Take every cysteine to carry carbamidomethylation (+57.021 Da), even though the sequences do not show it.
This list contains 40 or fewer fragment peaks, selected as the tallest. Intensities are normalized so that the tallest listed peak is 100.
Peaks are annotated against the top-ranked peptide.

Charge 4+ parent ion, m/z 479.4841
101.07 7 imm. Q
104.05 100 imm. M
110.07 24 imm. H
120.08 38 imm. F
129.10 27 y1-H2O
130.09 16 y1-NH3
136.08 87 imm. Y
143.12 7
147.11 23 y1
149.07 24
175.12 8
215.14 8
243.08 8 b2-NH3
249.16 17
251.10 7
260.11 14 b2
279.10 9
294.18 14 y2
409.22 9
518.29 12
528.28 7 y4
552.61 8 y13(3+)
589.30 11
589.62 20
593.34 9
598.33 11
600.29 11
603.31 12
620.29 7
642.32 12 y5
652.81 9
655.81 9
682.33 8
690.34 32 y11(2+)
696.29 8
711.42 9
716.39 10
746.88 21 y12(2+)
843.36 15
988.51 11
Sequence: MQYLSDRELHNAYFK
Probability: 0.99
Formula: C86H127N23O25S; Monoisotopic mass: 1913.9094 Da; Precursor mass error: -1.1 ppm; Share of listed intensity explained: 63%; Backbone bonds with an ion: 7 of 14; Precursor neutral mass: 1913.907 Da

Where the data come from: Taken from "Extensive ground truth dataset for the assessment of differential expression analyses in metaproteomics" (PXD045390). The protease used was trypsin. MS2 spectra: HCD, acquired on Orbitrap Exploris 480.